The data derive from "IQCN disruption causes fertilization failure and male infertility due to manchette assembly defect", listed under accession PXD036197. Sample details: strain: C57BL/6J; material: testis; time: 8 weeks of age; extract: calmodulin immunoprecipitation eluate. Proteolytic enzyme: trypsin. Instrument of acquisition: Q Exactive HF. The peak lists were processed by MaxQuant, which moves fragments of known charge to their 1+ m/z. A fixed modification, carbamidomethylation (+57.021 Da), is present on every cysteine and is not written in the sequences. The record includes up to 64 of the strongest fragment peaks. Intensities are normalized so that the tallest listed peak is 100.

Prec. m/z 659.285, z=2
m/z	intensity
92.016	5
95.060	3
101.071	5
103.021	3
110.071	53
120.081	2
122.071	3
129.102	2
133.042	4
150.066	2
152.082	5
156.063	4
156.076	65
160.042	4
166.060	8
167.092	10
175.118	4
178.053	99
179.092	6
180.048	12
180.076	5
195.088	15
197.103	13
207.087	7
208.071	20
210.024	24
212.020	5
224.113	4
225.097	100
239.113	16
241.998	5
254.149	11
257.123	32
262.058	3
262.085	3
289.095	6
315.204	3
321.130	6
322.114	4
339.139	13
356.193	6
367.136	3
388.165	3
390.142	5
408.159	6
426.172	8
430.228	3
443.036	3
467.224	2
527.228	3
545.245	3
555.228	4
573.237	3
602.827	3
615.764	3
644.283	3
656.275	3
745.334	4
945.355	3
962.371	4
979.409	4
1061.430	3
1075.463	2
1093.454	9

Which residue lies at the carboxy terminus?
That is histidine (H).

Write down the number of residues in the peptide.
Its length is 11 residues.

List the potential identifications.
1) SHNSFTCQVTH, very high

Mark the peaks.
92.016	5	none
95.060	3	none
101.071	5	immonium Q
103.021	3	none
110.071	53	immonium H
120.081	2	immonium F
122.071	3	none
129.102	2	none
133.042	4	immonium C(cam)
150.066	2	none
152.082	5	none
156.063	4	none
156.076	65	y1
160.042	4	none
166.060	8	none
167.092	10	none
175.118	4	none
178.053	99	none
179.092	6	none
180.048	12	none
180.076	5	none
195.088	15	none
197.103	13	a2
207.087	7	b2-H2O
208.071	20	none
210.024	24	none
212.020	5	none
224.113	4	none
225.097	100	b2
239.113	16	y2-H2O
241.998	5	none
254.149	11	none
257.123	32	y2
262.058	3	none
262.085	3	int(TC)
289.095	6	int(CQ)
315.204	3	none
321.130	6	b3-H2O
322.114	4	b3-NH3
339.139	13	b3
356.193	6	y3
367.136	3	none
388.165	3	int(CQV)
390.142	5	int(TCQ)
408.159	6	b4-H2O
426.172	8	b4
430.228	3	none
443.036	3	none
467.224	2	y4-NH3
527.228	3	none
545.245	3	a5
555.228	4	b5-H2O
573.237	3	b5
602.827	3	none
615.764	3	y10++
644.283	3	y5
656.275	3	b6-H2O
745.334	4	y6
945.355	3	b8-NH3
962.371	4	b8
979.409	4	none
1061.430	3	b9
1075.463	2	y9-H2O
1093.454	9	y9

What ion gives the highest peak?
You are looking at b2 at m/z 225.097, which corresponds to the first 2 residues (SH), charge 1+.

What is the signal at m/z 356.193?
The peak at m/z 356.193 is the ion y3, which here means the last 3 residues (VTH), charge 1+.

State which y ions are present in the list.
y1, y2, y3, y5, y6, y9 and y10.

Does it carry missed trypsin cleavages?
No missed sites.